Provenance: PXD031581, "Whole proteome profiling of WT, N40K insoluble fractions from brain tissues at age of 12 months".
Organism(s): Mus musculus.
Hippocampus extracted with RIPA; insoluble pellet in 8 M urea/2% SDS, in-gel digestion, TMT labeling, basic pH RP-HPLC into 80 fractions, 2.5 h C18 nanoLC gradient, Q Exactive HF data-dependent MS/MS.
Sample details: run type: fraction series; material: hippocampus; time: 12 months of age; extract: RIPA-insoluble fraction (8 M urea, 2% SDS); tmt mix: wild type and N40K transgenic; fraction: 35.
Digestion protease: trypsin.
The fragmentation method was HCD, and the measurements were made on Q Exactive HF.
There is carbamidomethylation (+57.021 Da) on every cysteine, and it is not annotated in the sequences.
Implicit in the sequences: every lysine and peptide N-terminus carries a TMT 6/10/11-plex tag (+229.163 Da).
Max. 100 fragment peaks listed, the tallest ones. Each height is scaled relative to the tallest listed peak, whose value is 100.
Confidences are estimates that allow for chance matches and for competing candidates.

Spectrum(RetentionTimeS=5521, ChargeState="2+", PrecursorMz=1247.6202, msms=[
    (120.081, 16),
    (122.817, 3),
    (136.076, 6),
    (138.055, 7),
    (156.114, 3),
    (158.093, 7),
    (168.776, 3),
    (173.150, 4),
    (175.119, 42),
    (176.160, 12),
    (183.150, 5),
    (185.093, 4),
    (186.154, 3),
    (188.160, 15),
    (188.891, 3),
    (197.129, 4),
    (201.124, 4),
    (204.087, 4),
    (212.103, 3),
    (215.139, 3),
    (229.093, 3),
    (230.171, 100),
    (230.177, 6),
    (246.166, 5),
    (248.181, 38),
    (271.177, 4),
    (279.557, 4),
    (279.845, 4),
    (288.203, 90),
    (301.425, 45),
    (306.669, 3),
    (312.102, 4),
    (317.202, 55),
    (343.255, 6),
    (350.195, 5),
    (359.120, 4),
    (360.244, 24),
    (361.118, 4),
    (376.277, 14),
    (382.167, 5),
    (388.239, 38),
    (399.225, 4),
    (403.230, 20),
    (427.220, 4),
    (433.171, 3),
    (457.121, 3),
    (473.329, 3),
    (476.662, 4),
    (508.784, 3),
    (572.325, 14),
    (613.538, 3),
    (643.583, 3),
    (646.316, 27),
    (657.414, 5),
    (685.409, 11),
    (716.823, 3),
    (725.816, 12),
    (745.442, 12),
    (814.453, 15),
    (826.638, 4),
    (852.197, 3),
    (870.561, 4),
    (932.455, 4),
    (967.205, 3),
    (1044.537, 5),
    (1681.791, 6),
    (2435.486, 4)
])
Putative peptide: SAPSLEYCAELLGLDQDDLR - confident
Mods: only the fixed ones
Calculated mass: 2493.2260 Da
Mass error: -0.1 ppm
Matched intensity: 62%
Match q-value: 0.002
Source protein: Unconventional myosin-VI (Myo6, Q64331)
Taxon: Mus musculus
Peaks accounted for:
* 175.12 = y1
* 288.20 = y2
* 403.23 = y3
* 646.32 = y5
* 1044.54 = y9
* 317.20 = b1
* 388.24 = b2
* 572.33 = b4
* 685.41 = b5
* 814.45 = b6
* 158.09 = y1-17
* 271.18 = y2-17
* 360.24 = a2
* 657.41 = a5
* 185.09 = internal-PS
* 201.12 = internal-SL
* 359.12 = internal-DQD
* 361.12 = internal-CAE
* 399.23 = internal-LGLD
* 427.22 = internal-PSLE
* 136.08 = immonium Y
* 230.17 = whole tag